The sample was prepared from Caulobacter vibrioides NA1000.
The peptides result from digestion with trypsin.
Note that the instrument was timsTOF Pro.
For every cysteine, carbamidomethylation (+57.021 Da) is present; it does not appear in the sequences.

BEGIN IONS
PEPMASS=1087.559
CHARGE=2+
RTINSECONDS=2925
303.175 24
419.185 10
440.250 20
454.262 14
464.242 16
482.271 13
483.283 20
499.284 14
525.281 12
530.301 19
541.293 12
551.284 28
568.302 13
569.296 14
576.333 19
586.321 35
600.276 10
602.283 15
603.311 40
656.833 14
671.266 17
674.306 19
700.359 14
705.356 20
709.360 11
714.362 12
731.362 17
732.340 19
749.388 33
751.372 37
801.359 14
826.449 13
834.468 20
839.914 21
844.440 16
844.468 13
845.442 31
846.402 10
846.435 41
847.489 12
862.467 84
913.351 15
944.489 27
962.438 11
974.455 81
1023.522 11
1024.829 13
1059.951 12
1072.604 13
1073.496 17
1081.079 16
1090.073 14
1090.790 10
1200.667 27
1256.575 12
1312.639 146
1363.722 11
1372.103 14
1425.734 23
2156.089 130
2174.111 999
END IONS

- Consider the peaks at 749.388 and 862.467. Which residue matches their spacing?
  Observed 113.079, residue mass 113.084, matched to leucine or isoleucine (L/I).

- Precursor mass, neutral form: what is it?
  Applying (m/z − 1.00728) × 2 yields 2173.103 Da.

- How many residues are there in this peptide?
  Number of residues: 20.

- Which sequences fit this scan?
  1. QGTVLSYLPIQPGDTVDSQR [99%]

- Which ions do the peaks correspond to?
  precursor 2174.111, y12 1312.639, b8 862.467, y9 974.455, b6 586.321, b7 749.388, b8-NH3 845.442, b11 1200.667, y17 2+ 944.489, y2 303.175, y13 1425.734, y6 705.356, a8 834.468, b7-H2O 731.362, b6-NH3 569.296, y12 2+ 656.833, b5 499.284, b6-H2O 568.302, b10 1072.604, b8-H2O 844.468, y19 2+ 1023.522

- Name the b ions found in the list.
  b5, b6, b7, b8, b10 and b11.

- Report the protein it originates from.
  Outer membrane protein assembly factor BamA (bamA, A0A0H3C9L0), residues 57 to 76.

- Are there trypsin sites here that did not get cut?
  Count: 0.